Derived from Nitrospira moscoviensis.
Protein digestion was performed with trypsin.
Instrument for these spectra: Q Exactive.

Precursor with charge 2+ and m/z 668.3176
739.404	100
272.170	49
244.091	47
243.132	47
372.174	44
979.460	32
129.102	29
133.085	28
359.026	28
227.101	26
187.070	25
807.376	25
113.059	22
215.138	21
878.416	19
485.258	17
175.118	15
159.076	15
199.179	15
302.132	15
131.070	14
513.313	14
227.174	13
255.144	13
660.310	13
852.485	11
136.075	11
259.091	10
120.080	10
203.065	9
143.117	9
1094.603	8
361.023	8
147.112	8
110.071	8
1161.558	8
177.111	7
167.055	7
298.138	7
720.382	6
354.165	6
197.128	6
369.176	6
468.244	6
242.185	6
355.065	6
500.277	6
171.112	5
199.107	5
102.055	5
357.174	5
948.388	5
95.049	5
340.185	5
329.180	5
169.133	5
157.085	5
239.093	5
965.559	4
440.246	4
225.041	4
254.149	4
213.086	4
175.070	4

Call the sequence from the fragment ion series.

The precursor sits at m/z 668.3176 with charge 2+, so the neutral mass is 1334.621 Da.

Stepping through the y ions from the C-terminus, beginning from water plus a proton (19.018):
y1 175.118: +156.100 = R
y2 272.170: +97.052 = P
y4 500.277: +228.107 = a mass that would fit D + L/I, or E + V, or M + P
y5 660.310: +160.033 = C(+57.02)
y6 807.376: +147.066 = F
y7 878.416: +71.040 = A
y8 979.460: +101.044 = T
Delta (MH+ - last y): 356.17 = a stretch that the mass alone does not identify

For the b series, read from the N-terminus and start from a proton (1.007):
b ion 187.070: +186.063 = a mass that would fit W, or A + D, or E + G
b ion 244.091: +57.021 = G
b ion 357.174: +113.083 = L/I

Result: [186.063]GLTAFC[Carbamidomethyl][228.107]PR, incomplete where a mass is shown. Read L as L or I.

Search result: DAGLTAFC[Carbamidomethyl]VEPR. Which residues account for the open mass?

186.063 = DA (calculated 186.064)
228.107 = VE (calculated 228.111)
The whole peptide comes to 1334.629 Da, against 1334.621 measured.

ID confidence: 0.99
Assignments:
- 175.118: y1
- 272.170: y2
- 500.277: y4
- 660.310: y5
- 807.376: y6
- 878.416: y7
- 979.460: y8
- 187.070: b2
- 244.091: b3
- 357.174: b4
- 255.144: y2-NH3
- 159.076: a2
- 329.180: a4
- 102.055: imm. E
- 120.080: imm. F
Likely also present: IEELIPEAAVPR, 2+, precursor 668.87. Ions: b2 243.132, b3 372.174, b4 485.258, y5 513.313, y7 739.404, y8 852.485